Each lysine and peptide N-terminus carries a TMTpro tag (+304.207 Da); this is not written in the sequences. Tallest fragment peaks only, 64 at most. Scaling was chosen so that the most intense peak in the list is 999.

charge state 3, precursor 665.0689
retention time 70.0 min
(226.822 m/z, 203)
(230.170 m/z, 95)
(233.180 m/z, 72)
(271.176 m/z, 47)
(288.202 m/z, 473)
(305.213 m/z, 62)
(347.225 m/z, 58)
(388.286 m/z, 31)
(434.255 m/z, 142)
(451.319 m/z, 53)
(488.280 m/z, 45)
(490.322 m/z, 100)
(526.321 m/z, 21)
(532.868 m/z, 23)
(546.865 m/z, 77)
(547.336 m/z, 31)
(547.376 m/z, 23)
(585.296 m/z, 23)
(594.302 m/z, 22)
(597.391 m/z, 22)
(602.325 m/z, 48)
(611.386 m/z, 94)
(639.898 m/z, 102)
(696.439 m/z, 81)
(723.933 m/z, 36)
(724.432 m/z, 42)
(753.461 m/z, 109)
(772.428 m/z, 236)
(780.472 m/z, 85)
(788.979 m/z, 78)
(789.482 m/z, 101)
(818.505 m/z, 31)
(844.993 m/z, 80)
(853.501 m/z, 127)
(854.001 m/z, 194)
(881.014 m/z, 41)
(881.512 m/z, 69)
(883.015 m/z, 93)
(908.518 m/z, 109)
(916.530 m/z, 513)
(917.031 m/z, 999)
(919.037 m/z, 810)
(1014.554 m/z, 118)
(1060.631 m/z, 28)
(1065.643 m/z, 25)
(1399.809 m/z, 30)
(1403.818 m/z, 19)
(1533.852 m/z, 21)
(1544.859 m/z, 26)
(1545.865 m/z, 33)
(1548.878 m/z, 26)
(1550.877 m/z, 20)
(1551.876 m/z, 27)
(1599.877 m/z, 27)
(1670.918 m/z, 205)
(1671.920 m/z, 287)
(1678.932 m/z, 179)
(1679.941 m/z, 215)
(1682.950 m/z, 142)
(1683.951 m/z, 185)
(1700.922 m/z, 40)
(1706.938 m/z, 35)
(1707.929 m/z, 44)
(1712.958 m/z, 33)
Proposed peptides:
#1 ELKLEGLNAEIR (confidence 0.99)
Calculated monoisotopic mass: 1992.1865 Da
Explained intensity: 34%
Bond coverage: 10 of 11
Protein match: Ribonuclease Y 2 (rny2, Q6ML54)
Location: 312-323
Peaks accounted for: y2-17 at 271.176, y2 at 288.202, cleaved tag at 305.213, b1 at 434.255, y4 at 488.280, b3^2+ at 490.322, b4^2+ at 546.865, b2 at 547.336, y5-17 at 585.296, y5 at 602.325, b5^2+ at 611.386, b6^2+ at 639.898, b7^2+ at 696.439, y10^2+ at 723.933, y10^2+ 13C at 724.432, b8^2+ at 753.461, y7 at 772.428, y11^2+ at 780.472, b9^2+ at 788.979, b9^2+ 13C at 789.482, b10-17^2+ at 844.993, b10^2+ at 853.501, b10^2+ 13C at 854.001, y9 at 1014.554

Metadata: Organism: Bdellovibrio bacteriovorus HD100. Proteolysis: trypsin. The mass spectrometer used for acquisition was Orbitrap Fusion Lumos.